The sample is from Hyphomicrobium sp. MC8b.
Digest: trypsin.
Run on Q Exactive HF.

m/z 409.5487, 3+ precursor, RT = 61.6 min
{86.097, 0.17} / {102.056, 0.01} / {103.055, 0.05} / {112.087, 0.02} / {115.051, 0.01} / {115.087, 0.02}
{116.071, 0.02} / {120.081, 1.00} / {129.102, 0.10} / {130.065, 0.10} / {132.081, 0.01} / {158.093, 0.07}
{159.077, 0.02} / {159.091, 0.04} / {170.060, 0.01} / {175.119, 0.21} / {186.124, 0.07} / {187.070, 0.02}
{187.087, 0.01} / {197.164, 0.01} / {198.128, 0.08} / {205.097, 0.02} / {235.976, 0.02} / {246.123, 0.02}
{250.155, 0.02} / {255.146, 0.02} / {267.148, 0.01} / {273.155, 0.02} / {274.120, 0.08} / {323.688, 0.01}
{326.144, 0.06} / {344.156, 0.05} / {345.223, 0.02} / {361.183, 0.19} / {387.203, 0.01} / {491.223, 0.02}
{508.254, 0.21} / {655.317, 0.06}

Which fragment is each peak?
- F immonium, 120.081
- y4, 508.254
- y1, 175.119
- y3, 361.183
- L/I immonium, 86.097
- internal-SW, 274.120
- b2, 186.124
- y1-NH3, 158.093
- y5, 655.317
- y3-NH3, 344.156
- W immonium, 159.091
- b3-H2O, 255.146
- internal-FG, 205.097
- internal-GE-CO, 159.077
- internal-GE, 187.070
- R-NH3 immonium, 112.087
- internal-SW-CO, 246.123
- b3, 273.155
- y4-NH3, 491.223
- internal-SWL, 387.203
- E immonium, 102.056

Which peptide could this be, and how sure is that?
GKSWLFFGER
Match probability: 99%

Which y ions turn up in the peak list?
y1, y3, y4 and y5.

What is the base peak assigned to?
The peak at m/z 120.081 is assigned to F immonium, which represents the immonium ion of phenylalanine.